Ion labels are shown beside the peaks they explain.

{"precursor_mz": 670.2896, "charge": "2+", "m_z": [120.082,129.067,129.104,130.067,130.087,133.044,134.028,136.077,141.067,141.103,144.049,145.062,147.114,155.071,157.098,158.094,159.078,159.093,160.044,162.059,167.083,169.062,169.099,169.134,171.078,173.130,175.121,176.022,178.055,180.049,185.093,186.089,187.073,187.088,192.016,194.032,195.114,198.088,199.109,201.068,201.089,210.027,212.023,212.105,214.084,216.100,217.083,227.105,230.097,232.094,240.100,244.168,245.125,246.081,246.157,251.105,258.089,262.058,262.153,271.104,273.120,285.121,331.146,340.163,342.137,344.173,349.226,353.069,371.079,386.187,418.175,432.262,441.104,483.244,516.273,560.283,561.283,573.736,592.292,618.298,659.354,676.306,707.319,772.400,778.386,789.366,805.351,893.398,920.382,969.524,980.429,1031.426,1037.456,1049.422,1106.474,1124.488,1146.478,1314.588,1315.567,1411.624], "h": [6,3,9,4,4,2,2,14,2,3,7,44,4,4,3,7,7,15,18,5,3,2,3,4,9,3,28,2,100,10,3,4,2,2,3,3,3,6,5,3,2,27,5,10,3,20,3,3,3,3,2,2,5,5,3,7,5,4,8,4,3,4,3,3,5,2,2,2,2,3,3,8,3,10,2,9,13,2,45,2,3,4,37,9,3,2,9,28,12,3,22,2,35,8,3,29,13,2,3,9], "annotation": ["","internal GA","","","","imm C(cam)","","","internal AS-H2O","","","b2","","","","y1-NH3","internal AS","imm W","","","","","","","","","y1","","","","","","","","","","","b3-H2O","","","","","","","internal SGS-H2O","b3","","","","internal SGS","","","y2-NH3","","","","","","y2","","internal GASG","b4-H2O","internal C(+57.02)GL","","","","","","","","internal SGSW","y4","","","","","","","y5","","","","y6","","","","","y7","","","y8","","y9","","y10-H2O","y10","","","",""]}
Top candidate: SGASGSWDC(+57.02)GLSR
Probability: 99%
Other possibilities: -
Modified residues: carbamidomethylation on C9
Error: +1.8 ppm
Explained intensity: 44%
Cleavages seen: 10 of 12
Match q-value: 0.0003
Species: Homo sapiens

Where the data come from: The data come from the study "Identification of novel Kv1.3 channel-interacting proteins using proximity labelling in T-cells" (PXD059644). Sample origin: Homo sapiens. The sample: strain: Jurkat clone E6-1; material: cells; medium: RPMI-1640 with 10% FBS. The protein sample was treated with trypsin for digestion. For these measurements the instrument was Q Exactive. Processing: isotope clusters collapsed and converted to charge 1; other peaks left as measured.